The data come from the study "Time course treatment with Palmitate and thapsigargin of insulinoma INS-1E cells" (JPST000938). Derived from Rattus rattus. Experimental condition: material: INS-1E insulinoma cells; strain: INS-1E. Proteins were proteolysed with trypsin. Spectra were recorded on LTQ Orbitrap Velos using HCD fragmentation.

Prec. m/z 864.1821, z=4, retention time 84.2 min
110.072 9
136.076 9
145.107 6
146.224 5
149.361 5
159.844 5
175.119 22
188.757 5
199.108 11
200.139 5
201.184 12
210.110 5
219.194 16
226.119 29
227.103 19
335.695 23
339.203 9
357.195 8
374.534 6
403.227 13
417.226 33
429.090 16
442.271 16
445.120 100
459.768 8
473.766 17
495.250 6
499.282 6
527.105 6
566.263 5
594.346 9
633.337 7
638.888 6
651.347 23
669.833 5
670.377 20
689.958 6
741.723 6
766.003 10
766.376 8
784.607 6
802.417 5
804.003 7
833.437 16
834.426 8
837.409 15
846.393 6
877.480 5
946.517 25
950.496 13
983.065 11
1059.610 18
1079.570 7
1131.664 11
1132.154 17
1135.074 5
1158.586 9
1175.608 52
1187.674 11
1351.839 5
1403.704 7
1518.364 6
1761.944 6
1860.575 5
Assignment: [iTRAQ8plex]-HLDYLIQC[Carbamidomethyl]TNEM[Oxidation]NVNIPQLADSLFER
Certainty: near certain
PTMs: an iTRAQ 8-plex tag on the N-terminus, carbamidomethylation on C8 and oxidation on M12
Molecular formula: C143[13C]7H237N40[15N]O48S2
Monoisotopic mass: 3452.7011 Da
Error: -0.5 ppm
Intensity explained: 48%
Protein match: Phosphatidylinositol-binding clathrin assembly protein (Picalm, O55012)
Protein positions: 41-66
Observed mass: 3452.699 Da
Stretches of unproven order: L2-D3, C8-I16, P17-Q18, S22-L23, F24-E25
Labelled peaks: {"y10": 1175.608, "b4 2+": 417.226, "y3 2+": 226.119, "b5": 946.517, "y5": 651.347, "b3 2+": 335.695, "y1": 175.119, "b3": 670.377, "b6": 1059.610, "b5 2+": 473.766, "b1": 442.271, "b4": 833.437, "y7": 837.409, "y8": 950.496, "b7": 1187.674, "IPQ internal": 339.203, "immonium Y": 136.076, "b7 2+": 594.346, "y10-NH3": 1158.586, "immonium H": 110.072, "y6": 766.376, "y5-H2O": 633.337}